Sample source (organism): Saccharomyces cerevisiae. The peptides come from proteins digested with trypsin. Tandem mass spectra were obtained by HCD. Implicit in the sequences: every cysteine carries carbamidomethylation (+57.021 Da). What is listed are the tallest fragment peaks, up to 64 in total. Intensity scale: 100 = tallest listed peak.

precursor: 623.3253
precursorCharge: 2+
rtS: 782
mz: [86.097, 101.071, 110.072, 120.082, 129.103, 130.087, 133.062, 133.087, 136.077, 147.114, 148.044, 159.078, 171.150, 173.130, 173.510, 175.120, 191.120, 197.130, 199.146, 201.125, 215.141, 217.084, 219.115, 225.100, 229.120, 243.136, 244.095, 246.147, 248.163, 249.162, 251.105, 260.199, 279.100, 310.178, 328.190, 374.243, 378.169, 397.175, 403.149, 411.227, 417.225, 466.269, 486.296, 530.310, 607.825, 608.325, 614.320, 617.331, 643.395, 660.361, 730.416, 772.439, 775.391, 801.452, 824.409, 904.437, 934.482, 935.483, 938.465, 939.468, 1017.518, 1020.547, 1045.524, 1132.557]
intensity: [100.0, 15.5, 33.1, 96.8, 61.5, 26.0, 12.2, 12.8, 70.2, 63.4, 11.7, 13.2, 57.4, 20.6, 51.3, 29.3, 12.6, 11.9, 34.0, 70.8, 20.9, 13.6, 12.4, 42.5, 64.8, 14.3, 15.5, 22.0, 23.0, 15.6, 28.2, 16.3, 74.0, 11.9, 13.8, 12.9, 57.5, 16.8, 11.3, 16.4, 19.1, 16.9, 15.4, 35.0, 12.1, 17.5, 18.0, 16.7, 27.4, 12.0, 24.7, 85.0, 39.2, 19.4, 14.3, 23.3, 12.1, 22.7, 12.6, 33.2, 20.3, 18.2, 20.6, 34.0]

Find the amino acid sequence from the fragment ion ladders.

In neutral form, the 2+ precursor at m/z 623.3253 has a mass of 1244.636 Da.

y series, read from the C-terminus, beginning at water plus a proton (19.018):
y1 147.114: +128.096 = K
y2 260.199: +113.085 = L/I
y3 374.243: +114.044 = N
y5 617.331: +243.088 = maybe D + Q, or E + N, or G + W; order not shown
y6 730.416: +113.085 = L/I
y7 801.452: +71.036 = A
y9 1045.524: +244.072 = maybe D + E, or M(+15.99) + P; order not shown
y10 1132.557: +87.033 = S
Gap between the last y ion and the whole peptide (MH+): 113.09 = L/I

Sequence with mass gaps: LS[gap 244.072]AL[gap 243.088]NLK. Any L could be I.

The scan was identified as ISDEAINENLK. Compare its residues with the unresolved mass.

244.072 = DE (calculated 244.070)
243.088 = NE (calculated 243.086)
The whole peptide comes to 1244.625 Da, against 1244.636 measured.

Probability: 0.99
Labelled peaks: y1 +K (147.114), y2 +L (260.199), y3 +N (374.243), y5 +NE (617.331), y6 +I (730.416), y7 +A (801.452), y9 +DE (1045.524), y10 +S (1132.557), b2 +IS (201.125), y1-H2O (129.103), y1-NH3 (130.087), a2 (173.130), prec-H2O^2 (614.320), int. SDEA (403.149), immonium L/I (86.097)